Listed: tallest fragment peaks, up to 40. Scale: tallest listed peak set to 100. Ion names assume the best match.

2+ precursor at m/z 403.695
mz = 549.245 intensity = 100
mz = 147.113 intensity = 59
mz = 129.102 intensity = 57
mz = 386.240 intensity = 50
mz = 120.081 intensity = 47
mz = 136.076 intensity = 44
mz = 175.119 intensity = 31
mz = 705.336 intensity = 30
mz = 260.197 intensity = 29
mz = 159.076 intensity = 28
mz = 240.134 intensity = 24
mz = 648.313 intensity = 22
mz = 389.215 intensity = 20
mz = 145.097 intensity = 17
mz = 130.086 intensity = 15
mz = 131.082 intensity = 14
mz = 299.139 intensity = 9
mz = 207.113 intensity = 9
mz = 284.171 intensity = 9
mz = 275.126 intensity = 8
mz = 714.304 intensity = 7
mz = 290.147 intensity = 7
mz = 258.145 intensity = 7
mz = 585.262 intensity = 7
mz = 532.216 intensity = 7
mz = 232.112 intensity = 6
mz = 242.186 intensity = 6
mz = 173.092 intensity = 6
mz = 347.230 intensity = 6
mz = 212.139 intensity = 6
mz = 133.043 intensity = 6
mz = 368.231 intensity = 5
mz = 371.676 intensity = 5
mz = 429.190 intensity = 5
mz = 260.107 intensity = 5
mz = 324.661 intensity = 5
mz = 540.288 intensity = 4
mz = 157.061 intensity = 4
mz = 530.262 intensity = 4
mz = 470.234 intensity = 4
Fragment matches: 175.119 -> y1 +R; 290.147 -> y2 +D; 389.215 -> y3 +V; 549.245 -> y4 +C(cam); 275.126 -> y4++; 648.313 -> y5 +V; 324.661 -> y5++; 705.336 -> y6 +G; 159.076 -> b2 +TG; 258.145 -> b3 +V; 532.216 -> y4-NH3; 240.134 -> b3-H2O; 131.082 -> a2; 232.112 -> internal VC(cam)-CO; 260.107 -> internal VC(cam); 133.043 -> immonium C(cam)
Peptide: TGVC(cam)VDR
ID confidence: 99%
Mods: carbamidomethylation on C4
Share of listed intensity explained: 44%
Cleavages seen: 6 of 6
Protein match: trypsin (cfi, A0A8C4H1E1)
Location: 310-316
Taxon: Dicentrarchus labrax
Measured neutral mass: 805.375 Da

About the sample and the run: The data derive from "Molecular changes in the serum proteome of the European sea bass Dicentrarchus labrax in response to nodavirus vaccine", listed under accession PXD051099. The sample was sourced from Dicentrarchus labrax. The sample: material: blood serum. Proteins were subjected to digestion with trypsin. Recorded on Orbitrap Exploris 480.